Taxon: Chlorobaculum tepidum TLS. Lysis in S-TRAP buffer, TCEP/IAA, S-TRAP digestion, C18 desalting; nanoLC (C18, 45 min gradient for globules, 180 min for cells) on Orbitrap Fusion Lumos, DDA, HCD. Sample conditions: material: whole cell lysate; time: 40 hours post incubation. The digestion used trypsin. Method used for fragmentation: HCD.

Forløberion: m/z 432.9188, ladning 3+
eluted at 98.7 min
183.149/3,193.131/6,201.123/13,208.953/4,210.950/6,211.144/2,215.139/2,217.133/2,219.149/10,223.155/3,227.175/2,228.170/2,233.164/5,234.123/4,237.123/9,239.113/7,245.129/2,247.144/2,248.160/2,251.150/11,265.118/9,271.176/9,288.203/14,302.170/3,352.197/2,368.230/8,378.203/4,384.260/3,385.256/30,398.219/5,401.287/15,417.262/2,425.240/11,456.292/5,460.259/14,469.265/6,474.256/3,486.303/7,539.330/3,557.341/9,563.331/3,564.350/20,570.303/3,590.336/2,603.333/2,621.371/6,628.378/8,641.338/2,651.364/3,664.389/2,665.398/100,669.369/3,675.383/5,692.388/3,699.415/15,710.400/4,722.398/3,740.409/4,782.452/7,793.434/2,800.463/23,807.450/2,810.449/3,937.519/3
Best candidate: VFLHTAAATPLR (99%)
Elemental formula: C60H97N17O15
Precursor mass error: -0.3 ppm
Explained intensity: 41%
Source protein: 4-hydroxybutyrate coenzyme A transferase (cat2, Q8KGD9)
Position in protein: 21-32
Taxon: Chlorobaculum tepidum
Measured neutral mass: 1295.735 Da
Peak identities: y3 385.256, y8 800.463, y7 699.415, y2 288.203, y9-H2O(2+) 460.259, a2 219.149, y5 557.341, y2-NH3 271.176, y6 628.378, y3-NH3 368.230, y4 486.303, y8-H2O 782.452, y3(2+) 193.131, y9(2+) 469.265, int FLH 398.219, b7 740.409, y9 937.519, y5-H2O 539.330, b7-H2O 722.398, b6 669.369, b6-H2O 651.364, int LHT 352.197, y11-H2O(2+) 590.336, b2 247.144, b8-H2O 793.434
Probable second peptide in the scan: SITYILR (2+), giving b2 201.123, b3 302.170, y3 401.287, y4 564.350, y5 665.398